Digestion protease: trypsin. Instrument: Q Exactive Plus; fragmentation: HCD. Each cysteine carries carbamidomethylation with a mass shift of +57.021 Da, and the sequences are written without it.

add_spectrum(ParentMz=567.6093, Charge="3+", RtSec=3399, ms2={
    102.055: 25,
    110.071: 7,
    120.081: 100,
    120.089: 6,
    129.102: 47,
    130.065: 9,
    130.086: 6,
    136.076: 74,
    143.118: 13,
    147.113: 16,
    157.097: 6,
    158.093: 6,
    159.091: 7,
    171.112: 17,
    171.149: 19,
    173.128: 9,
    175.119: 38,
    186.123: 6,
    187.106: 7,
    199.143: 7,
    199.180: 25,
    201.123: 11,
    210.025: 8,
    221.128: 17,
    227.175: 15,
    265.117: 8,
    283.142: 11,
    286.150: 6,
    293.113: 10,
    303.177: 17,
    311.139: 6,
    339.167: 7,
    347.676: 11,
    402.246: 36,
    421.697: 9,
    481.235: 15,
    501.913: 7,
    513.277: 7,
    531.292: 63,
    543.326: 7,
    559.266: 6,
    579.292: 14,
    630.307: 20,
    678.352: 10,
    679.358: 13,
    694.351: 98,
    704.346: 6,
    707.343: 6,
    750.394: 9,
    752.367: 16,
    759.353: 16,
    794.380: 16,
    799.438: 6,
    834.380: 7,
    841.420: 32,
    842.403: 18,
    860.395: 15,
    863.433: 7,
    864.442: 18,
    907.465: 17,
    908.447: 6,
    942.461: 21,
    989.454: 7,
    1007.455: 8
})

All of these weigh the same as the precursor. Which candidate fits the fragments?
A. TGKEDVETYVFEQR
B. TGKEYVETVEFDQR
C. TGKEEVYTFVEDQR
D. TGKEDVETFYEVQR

Candidate D.

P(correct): 0.99
Assignments: 102.055 imm. E, 120.081 imm. F, 136.076 imm. Y, 158.093 y1-NH3, 175.119 y1, 186.123 internal-GK, 265.117 internal-YE-CO, 283.142 internal-FY-CO, 286.150 y2-NH3, 293.113 internal-YE, 303.177 y2, 311.139 internal-FY, 339.167 y5-NH3²⁺, 347.676 y5²⁺, 402.246 y3, 421.697 b8-H2O²⁺, 513.277 y4-H2O, 531.292 y4, 630.307 b6, 694.351 y5, 759.353 b7, 841.420 y6, 860.395 b8, 942.461 y7, 989.454 b9-H2O, 1007.455 b9